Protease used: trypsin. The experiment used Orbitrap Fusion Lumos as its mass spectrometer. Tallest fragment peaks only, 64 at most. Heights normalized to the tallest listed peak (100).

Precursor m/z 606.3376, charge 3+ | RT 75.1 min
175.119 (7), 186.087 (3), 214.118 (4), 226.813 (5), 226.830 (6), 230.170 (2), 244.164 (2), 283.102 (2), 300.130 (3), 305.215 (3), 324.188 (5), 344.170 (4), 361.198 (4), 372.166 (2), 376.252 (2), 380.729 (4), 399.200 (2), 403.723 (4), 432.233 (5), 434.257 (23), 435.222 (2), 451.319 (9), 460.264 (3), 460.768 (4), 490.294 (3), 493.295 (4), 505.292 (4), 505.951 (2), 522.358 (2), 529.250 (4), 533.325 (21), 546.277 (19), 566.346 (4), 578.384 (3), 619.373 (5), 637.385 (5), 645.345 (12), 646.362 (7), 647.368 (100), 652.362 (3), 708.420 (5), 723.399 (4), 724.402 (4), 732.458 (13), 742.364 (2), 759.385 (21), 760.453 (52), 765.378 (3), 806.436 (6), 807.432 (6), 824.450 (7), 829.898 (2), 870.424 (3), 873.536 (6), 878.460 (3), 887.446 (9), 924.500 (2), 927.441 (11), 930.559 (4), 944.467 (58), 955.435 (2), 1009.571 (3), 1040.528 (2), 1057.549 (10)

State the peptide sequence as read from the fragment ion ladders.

Precursor neutral mass is 1815.991 Da (m/z 606.3376, charge state 3+).

The y series goes from the C-terminus, and its starting value is water plus a proton (19.018):
y1 175.119: +156.101 = R
y2 361.198: +186.079 = W
y3 432.233: +71.035 = A
y4 546.277: +114.044 = N
y5 645.345: +99.068 = V
y6 759.385: +114.040 = N
y7 887.446: +128.061 = Q
y8 944.467: +57.021 = G
y9 1057.549: +113.082 = L/I
End of the y ladder to MH+: 759.45 = a gap, left open

The b series goes from the N-terminus, and its starting value is a proton (1.007):
b1 434.257: +433.250 = E with the terminal +304.21
b2 533.325: +99.068 = V
b3 647.368: +114.043 = N
b4 760.453: +113.085 = L/I
b5 873.536: +113.083 = L/I
b6 930.559: +57.023 = G

For the matched peptide, (tmtpro)-EVNLLGQNVNAWR, the calculated mass is 1815.992 Da. The ladders do not distinguish L from I.

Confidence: 99%
Identified fragments: {"175.119": "y1", "186.087": "GQ internal", "214.118": "VN internal", "300.130": "GQN internal", "305.215": "intact tag", "344.170": "y2-NH3", "361.198": "y2", "372.166": "NAW internal", "399.200": "GQNV internal", "432.233": "y3", "434.257": "b1", "529.250": "y4-NH3", "533.325": "b2", "546.277": "y4", "619.373": "a3", "645.345": "y5", "647.368": "b3", "732.458": "a4", "742.364": "y6-NH3", "759.385": "y6", "760.453": "b4", "870.424": "y7-NH3", "873.536": "b5", "887.446": "y7", "927.441": "y8-NH3", "930.559": "b6", "944.467": "y8", "1040.528": "y9-NH3", "1057.549": "y9"}